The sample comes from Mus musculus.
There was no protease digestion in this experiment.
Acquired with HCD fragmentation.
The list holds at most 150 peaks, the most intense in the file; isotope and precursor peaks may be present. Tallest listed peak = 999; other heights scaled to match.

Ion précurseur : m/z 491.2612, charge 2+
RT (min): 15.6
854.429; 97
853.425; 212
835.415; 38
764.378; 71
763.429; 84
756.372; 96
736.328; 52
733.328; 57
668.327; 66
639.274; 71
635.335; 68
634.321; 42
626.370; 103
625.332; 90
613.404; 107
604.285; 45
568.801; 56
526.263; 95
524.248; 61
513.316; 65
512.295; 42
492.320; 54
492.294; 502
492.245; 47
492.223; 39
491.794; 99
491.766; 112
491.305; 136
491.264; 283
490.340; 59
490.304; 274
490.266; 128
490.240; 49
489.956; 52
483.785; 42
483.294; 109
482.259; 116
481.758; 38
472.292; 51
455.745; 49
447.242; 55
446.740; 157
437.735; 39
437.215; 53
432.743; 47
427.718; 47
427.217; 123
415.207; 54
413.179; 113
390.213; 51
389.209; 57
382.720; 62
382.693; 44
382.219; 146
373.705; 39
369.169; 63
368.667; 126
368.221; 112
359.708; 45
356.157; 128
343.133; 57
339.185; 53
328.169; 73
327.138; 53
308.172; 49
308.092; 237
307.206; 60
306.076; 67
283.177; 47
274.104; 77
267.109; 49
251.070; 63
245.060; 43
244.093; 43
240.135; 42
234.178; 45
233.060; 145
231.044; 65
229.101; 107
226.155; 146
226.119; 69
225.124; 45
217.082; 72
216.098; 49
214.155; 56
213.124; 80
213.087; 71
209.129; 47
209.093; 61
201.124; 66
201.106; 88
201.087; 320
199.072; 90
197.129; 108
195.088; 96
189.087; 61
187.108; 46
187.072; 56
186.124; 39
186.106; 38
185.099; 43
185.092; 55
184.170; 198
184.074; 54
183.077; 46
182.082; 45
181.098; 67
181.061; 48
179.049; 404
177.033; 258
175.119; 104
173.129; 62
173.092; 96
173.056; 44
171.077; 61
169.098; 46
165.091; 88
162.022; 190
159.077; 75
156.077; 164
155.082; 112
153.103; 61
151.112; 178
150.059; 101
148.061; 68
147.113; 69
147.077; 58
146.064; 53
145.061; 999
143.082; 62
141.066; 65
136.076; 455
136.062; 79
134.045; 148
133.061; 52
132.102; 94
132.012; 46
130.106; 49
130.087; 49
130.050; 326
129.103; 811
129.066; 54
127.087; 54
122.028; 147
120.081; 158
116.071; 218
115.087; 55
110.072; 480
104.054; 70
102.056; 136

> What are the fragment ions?
imm. E: 102.056
imm. M: 104.054
imm. H: 110.072
y(2)-H2O: 201.087
b(2)-NH3: 209.129
b(2): 226.155
internal LGH: 308.172
internal PMV: 328.169
b(3)-H2O: 339.185
y(3): 356.157
b(7)-NH3 2+: 373.705
b(7) 2+: 382.219
b(7) 2+ iso1: 382.720
y(4): 413.179
y(8) 2+: 427.217
y(8) 2+ iso1: 427.718
internal LGHE: 437.215
b(8)-H2O 2+: 437.735
b(8) 2+: 446.740
b(8) 2+ iso1: 447.242
precursor-H2O 2+: 482.259
precursor 2+: 491.264
precursor 2+ iso1: 491.766
y(5): 526.263
y(6): 625.332
b(6): 626.370
internal PMVLGH: 635.335
y(7): 756.372
b(7): 763.429
y(8)-H2O: 835.415
y(8): 853.425
y(8) iso1: 854.429

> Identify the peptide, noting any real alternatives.
- KPMVLGHEA | 90%

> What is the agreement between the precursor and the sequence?
The calculated value is m/z 491.2629, and the resulting error is -3.6 ppm.

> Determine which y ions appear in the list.
y3, y4, y5, y6, y7 and y8.